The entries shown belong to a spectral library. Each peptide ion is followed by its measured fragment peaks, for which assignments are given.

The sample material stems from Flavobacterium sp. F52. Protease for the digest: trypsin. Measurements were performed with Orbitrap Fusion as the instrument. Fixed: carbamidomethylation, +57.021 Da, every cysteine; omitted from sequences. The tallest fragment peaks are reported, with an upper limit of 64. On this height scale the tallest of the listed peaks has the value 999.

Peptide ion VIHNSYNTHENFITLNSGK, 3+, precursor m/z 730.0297
{1122.59, 28} [y10+]
{993.54, 51} [y9+]
{988.46, 276} [y17++]
{983.39, 25}
{979.96, 45} [y17-NH3++]
{979.46, 26} [y17-H2O++]
{949.96, 43}
{929.45, 36} [b8+]
{920.44, 308} [y16++ isotope]
{919.93, 223} [y16++]
{911.44, 34} [b8-H2O+]
{892.43, 36} [b15++]
{884.43, 25}
{879.48, 45} [y8+]
{871.74, 27}
{862.92, 74} [y15++]
{836.40, 33}
{819.91, 55}
{819.39, 30} [y14++]
{786.38, 28}
{785.37, 23} [b13++]
{737.87, 35} [y13++]
{732.42, 86} [y7+]
{731.66, 57}
{724.36, 219} [precursor-NH3+++]
{724.03, 140} [precursor-H2O+++]
{723.67, 33}
{720.81, 43}
{719.08, 24}
{719.04, 39}
{718.35, 74}
{715.03, 30}
{704.01, 40}
{701.33, 44}
{700.67, 90}
{697.01, 218} [y18+++]
{691.67, 27}
{685.65, 27}
{679.29, 30}
{659.31, 999} [y17+++]
{656.30, 52}
{655.79, 26}
{655.30, 51} [b11++]
{653.97, 89}
{653.64, 63}
{647.66, 44}
{630.32, 56} [y11++]
{623.27, 32}
{619.34, 99} [y6+]
{602.31, 24} [y6-NH3+]
{598.27, 142} [b10++]
{549.73, 30}
{549.22, 28}
{533.76, 94} [b9++]
{520.25, 40}
{519.76, 34}
{518.30, 42} [y5+]
{511.75, 29}
{492.20, 40}
{465.23, 25} [b8++]
{464.26, 27} [b4+]
{405.21, 42} [y4+]
{350.22, 69} [b3+]
{291.17, 29} [y3+]
Confidence: near certain, 99%

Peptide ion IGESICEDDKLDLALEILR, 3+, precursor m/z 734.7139
{1147.49, 62} [b10+]
{1055.65, 137} [y9+]
{1045.02, 999} [y18++]
{1036.02, 80} [y18-H2O++]
{1016.51, 235} [y17++]
{1008.51, 66}
{1007.51, 55} [y17-H2O++]
{952.50, 815}
{951.99, 234} [y16++]
{942.56, 333} [y8+]
{934.49, 55}
{914.98, 74}
{908.48, 246} [y15++]
{904.37, 121} [b8+]
{896.15, 52}
{876.34, 47}
{851.94, 621} [y14++]
{827.53, 226} [y7+]
{818.42, 116}
{772.42, 162}
{771.91, 56} [y13++]
{763.41, 74} [y13-NH3++]
{744.84, 51} [b13++]
{731.35, 111}
{730.86, 98}
{730.85, 71}
{729.72, 113}
{729.39, 76}
{729.05, 169} [precursor-NH3+++]
{728.71, 103} [precursor-H2O+++]
{725.83, 93}
{724.32, 50}
{719.36, 63}
{714.45, 502} [y6+]
{714.38, 56}
{707.40, 161} [y12++]
{704.68, 62}
{700.36, 73}
{691.02, 66}
{688.30, 168} [b12++]
{665.37, 58}
{660.29, 53} [b6+]
{649.89, 67} [y11++]
{648.24, 50}
{645.41, 64}
{643.41, 394} [y5+]
{643.29, 65}
{631.76, 51}
{626.31, 67}
{606.67, 88}
{592.38, 86} [y10++]
{530.33, 278} [y4+]
{513.30, 56} [y4-NH3+]
{500.27, 50} [b5+]
{483.79, 57}
{482.26, 62} [b5-H2O+]
{472.27, 90} [a5+]
{471.23, 50}
{401.28, 84} [y3+]
{387.19, 191} [b4+]
{368.23, 71}
{359.19, 74}
{342.20, 50} [int LDL]
{300.16, 50} [b3+]
Confidence: near certain, 99%